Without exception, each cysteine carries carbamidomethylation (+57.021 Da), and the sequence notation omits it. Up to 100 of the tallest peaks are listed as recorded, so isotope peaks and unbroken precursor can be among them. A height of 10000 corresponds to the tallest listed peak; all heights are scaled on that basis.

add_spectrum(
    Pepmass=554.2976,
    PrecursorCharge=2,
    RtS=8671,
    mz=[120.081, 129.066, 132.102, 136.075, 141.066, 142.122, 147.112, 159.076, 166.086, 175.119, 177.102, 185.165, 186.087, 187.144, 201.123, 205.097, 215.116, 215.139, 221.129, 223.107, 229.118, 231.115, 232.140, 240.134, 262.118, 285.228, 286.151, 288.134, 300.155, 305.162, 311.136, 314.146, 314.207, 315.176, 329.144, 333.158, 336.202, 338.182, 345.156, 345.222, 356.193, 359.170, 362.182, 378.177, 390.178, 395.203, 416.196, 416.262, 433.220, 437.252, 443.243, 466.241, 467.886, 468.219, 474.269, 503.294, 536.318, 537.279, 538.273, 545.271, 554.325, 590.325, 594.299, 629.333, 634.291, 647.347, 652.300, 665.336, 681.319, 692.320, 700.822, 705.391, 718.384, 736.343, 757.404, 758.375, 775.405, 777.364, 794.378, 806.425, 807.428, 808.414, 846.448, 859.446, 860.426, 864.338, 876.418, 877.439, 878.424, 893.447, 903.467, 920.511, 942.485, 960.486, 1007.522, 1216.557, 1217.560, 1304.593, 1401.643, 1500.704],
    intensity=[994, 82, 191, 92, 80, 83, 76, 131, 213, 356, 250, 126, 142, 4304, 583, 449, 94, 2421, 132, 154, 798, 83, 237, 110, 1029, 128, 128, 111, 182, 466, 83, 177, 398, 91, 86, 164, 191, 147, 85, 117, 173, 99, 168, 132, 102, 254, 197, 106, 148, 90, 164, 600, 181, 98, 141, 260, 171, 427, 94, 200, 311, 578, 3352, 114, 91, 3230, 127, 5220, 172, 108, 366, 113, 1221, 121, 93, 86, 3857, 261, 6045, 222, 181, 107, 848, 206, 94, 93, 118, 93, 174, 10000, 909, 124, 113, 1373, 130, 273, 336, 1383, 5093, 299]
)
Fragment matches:
| m/z | ion |
|---|---|
| 175.119 | y1 +R |
| 232.140 | y2 +G |
| 395.203 | y3 +Y |
| 466.241 | y4 +A |
| 537.279 | y5 +A |
| 594.299 | y6 +G |
| 665.336 | y7 +A |
| 794.378 | y8 +E |
| 893.447 | y9 +V |
| 215.139 | b2 +TI |
| 314.207 | b3 +V |
| 215.116 | y2-NH3 |
| 378.177 | y3-NH3 |
| 876.418 | y9-NH3 |
| 187.144 | a2 |
| 129.066 | int. AG |
| 201.123 | int. VE-CO |
| 229.118 | int. VE |
| 300.155 | int. VEA |
| 329.144 | int. EAGA |
| 136.075 | immonium Y |
Top candidate: TIVEAGAAYGR
Match confidence: 0.90
Monoisotopic mass: 1106.5720 Da
Precursor error: +7.8 ppm
Bonds covered: 9 of 10
Source protein: Arginine--tRNA ligase (argS, A0A2I1HXZ8)
Protein's organism: Schaalia odontolytica
Neutral mass: 1106.581 Da

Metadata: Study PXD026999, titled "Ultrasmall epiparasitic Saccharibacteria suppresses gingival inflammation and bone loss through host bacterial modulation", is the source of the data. The sample comes from Schaalia odontolytica. The sample: material: cell wall; medium: brain heart infusion (BHI) broth; time: 24 h growth; extract: mutanolysin-released cell wall proteins. Digested with trypsin. Recorded on Orbitrap Fusion.